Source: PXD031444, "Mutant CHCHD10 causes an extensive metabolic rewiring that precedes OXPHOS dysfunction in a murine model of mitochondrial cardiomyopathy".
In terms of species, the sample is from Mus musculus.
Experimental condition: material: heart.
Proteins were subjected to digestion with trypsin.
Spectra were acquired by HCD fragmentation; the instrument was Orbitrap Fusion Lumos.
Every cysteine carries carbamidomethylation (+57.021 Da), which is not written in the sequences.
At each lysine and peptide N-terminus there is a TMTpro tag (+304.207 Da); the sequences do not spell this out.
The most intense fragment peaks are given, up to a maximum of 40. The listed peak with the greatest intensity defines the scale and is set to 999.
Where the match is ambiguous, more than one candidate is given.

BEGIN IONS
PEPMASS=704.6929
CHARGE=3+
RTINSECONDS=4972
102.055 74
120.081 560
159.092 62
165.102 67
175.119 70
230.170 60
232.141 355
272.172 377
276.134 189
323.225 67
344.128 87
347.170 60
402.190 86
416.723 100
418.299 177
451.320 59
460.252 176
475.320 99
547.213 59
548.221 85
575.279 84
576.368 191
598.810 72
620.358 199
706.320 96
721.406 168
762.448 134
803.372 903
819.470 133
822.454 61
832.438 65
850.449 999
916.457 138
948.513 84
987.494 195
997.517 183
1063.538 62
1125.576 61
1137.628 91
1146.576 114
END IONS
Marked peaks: y_1+ +R 175.119; y_2+ +G 232.141; y_3+ +D 347.170; y_4+ +L 460.252; y_5+ +D 575.279; y_6+ +M 706.320; y_7+ +P 803.372; y_7++ 402.190; y_8+ +L 916.457; y_9+ +A 987.494; b_1+ +I 418.299; b_3+ +SD 620.358; b_4+ +T 721.406; b_5+ +E 850.449; b_6+ +F 997.517; b_7+ +Q 1125.576; b_5-H2O+ 832.438; a_5+ 822.454; FQ internal 276.134; PMD internal 344.128; immonium E 102.055; immonium F 120.081
Hits:
- ISDTEFQALPMDLDGR [near certain]
Modified residues: only the fixed ones
Chemical formula: C85[13C]7H147N21[15N]2O31S
Theoretical neutral mass: 2111.0530 Da
Intensity explained: 72%
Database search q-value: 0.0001
Protein: Integrin alpha-7 (Itga7, Q61738)
Location: 702-717
Measured neutral mass: 2111.057 Da
Stretches of unproven order: S2-D3